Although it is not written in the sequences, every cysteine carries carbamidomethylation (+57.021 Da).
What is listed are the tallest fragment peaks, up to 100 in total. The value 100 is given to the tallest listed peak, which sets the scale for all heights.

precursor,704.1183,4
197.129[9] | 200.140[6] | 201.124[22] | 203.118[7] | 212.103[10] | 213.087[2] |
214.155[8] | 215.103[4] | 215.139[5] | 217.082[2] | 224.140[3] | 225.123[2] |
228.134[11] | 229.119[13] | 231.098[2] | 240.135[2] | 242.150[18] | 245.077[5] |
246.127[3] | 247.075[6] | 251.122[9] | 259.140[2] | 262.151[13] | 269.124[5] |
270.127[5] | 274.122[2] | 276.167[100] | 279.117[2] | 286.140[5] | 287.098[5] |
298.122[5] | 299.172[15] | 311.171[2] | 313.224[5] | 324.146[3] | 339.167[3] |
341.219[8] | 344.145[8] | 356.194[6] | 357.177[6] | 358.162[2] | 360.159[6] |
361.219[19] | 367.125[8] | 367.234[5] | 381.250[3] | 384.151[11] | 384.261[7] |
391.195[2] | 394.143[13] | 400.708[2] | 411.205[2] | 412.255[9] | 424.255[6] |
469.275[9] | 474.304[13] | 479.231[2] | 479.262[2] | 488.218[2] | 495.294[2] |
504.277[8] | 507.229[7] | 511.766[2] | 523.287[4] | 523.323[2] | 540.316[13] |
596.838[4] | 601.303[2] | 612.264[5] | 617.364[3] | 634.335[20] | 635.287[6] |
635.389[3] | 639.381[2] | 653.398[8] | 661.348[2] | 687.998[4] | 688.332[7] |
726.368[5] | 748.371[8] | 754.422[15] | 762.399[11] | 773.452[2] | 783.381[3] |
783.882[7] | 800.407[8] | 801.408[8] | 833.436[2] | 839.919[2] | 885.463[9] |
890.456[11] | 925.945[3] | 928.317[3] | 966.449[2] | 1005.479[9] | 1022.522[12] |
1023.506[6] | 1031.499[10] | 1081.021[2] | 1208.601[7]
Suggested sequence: ALGGIQLVPNGDIDEIWHMHILDTR
Confidence in the match: near certain
Modified residues: none; Monoisotopic mass: 2812.4330 Da; Explained intensity: 50%; Bonds covered: 18 of 24; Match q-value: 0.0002; Precursor neutral mass: 2812.444 Da; Order taken from the database: A1-G3, P9-N10, G11-D12, D14-E15, T24-R25
Matched peaks:
214.155,a3+
224.140,b3-H2O+
228.134,int LGG
242.150,b3+
259.140,y2-NH3+
269.124,int PNG
276.167,y2+
286.140,int GDI
287.098,int NGD
299.172,b4+
311.171,int VPN
341.219,int QLV
344.145,int DID
356.194,int GGIQ
358.162,int IDE
384.151,int PNGD
384.261,a5+
391.195,y3+
412.255,b5+
424.255,int LVPN
479.262,int HILD
504.277,y4+
511.766,y8++
523.287,b6-NH3+
540.316,b6+
612.264,int PNGDID
617.364,y5+
635.389,b7-H2O+
653.398,b7+
661.348,y10++
687.998,y17+++
688.332,y17+++ M+1
754.422,y6+
783.381,y12++
801.408,y20+++
839.919,y13++
885.463,y7+
925.945,y15++
1022.522,y8+
1031.499,y17++
1081.021,y18++
1208.601,y9+

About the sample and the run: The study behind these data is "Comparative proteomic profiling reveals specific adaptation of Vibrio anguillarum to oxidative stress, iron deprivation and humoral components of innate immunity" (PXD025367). Species of origin: Vibrio anguillarum. The digesting enzyme was trypsin. Note that the data were acquired on Q Exactive with HCD fragmentation.